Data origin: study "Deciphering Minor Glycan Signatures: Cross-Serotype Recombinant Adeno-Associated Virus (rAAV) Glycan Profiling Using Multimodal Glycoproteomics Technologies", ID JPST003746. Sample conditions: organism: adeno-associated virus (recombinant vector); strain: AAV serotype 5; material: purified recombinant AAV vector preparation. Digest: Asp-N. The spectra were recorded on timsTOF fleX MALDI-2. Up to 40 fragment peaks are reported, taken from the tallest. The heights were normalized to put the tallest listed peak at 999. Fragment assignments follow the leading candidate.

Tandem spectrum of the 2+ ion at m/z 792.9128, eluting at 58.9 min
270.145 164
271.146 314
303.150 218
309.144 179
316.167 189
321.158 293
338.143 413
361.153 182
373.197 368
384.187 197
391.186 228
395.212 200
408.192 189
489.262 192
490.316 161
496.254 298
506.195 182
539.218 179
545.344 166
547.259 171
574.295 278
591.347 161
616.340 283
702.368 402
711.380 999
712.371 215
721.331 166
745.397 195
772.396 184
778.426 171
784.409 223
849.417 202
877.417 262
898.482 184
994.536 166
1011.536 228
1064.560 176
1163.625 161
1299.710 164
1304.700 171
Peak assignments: y_4 496.254; b_8 877.417; b_13++ 702.368; y_2-NH3 321.158; a_8 849.417; parent-NH3++ 784.409
Proposed peptide: VGNAESRYVLTGRY
Probability correct: 0.60
Next best: other, 0.40
Precursor neutral mass: 1583.811 Da